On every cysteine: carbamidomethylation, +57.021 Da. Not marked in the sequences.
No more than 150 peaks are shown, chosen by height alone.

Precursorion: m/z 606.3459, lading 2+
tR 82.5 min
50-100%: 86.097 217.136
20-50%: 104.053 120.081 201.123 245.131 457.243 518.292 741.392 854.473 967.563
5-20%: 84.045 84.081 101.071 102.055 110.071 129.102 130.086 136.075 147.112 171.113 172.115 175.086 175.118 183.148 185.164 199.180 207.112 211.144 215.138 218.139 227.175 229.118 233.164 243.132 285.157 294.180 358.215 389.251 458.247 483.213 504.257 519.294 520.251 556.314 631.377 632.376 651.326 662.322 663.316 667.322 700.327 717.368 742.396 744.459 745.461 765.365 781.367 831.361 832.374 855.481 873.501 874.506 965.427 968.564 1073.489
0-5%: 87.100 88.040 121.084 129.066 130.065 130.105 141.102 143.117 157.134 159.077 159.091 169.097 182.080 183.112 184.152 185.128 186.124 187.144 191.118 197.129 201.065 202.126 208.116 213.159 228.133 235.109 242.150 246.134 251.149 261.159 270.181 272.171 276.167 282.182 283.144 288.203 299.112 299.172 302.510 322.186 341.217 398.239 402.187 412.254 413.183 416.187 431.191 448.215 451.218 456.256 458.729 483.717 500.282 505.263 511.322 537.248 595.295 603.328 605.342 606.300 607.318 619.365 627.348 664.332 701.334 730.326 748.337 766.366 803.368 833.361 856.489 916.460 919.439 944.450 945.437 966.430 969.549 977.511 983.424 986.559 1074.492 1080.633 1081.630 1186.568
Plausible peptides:
- MLLLNAVYFK (uncertain)
- MILLNAVYFK (uncertain)
Measured neutral mass: 1210.677 Da
Fragment assignments (best match):
ion	m/z
L/I immonium	86.10
a2	217.14
b2	245.13
F immonium	120.08
y7	854.47
y8	967.56
M immonium	104.05
y3	457.24
y6	741.39
int(LL-CO)	199.18
y1-H2O	129.10
Y immonium	136.08
y1	147.11
y8 13C	968.56
y7 13C	855.48
b3	358.22
K-NH3 immonium	84.08
y2	294.18
int(LL)	227.18
a2 13C	218.14
y4	556.31
y6 13C	742.40
int(NAV)	285.16
int(AV)	171.11
y3 13C	458.25
y1-NH3	130.09
int(LNA)	299.17
y5	627.35
L/I immonium 13C	87.10
b2 13C	246.13
F immonium 13C	121.08
int(LNAV)	398.24
int(LN)	228.13
y9	1080.63
int(LLNA)	412.25
int(AV-CO)	143.12
int(NAVY)	448.22
y2-H2O	276.17
int(LLN)	341.22
y7 13C2	856.49
y1-H2O 13C	130.11
y9 13C	1081.63

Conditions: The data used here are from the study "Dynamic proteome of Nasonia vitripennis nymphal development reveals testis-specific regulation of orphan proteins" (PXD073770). The sample was obtained from Nasonia vitripennis. The digesting enzyme was trypsin. Mass spectrometer used: Q Exactive HF.